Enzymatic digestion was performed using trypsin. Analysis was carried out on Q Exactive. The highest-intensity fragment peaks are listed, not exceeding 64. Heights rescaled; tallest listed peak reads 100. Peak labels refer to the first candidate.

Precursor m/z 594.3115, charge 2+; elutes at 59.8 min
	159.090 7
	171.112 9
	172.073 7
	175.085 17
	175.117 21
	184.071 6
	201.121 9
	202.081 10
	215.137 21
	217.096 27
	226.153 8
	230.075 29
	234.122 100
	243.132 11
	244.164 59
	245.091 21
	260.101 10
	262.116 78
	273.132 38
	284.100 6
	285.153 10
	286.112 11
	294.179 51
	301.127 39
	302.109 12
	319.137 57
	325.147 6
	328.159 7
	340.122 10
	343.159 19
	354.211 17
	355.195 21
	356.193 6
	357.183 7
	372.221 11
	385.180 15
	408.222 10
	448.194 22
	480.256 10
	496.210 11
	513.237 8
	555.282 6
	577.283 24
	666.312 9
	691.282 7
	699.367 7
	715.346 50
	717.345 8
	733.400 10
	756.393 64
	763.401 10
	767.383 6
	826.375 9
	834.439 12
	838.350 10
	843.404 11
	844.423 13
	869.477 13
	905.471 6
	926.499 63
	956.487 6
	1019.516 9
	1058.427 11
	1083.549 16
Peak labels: 234.122 a2; 262.116 b2; 756.393 y7; 926.499 y9; 244.164 y2; 319.137 b3; 301.127 b3-H2O; 245.091 b2-NH3; 355.195 y3-NH3; 354.211 y3-H2O; 385.180 internal GNNV; 869.477 y8; 302.109 b3-NH3; 372.221 y3; 286.112 internal GNN; 285.153 internal IGN; 171.112 internal GI; 226.153 y2-H2O; 699.367 y6; 328.159 internal NNV
Putative peptide: NFGIGNNVQPK (high)
Mods: none | Elemental formula: C52H82N16O16 | Mass error: -0.9 ppm | Backbone bonds with an ion: 6 of 10 | Observed mass: 1186.608 Da | Order not fixed by the main ion series: N1-F2, N6-V8, P10-K11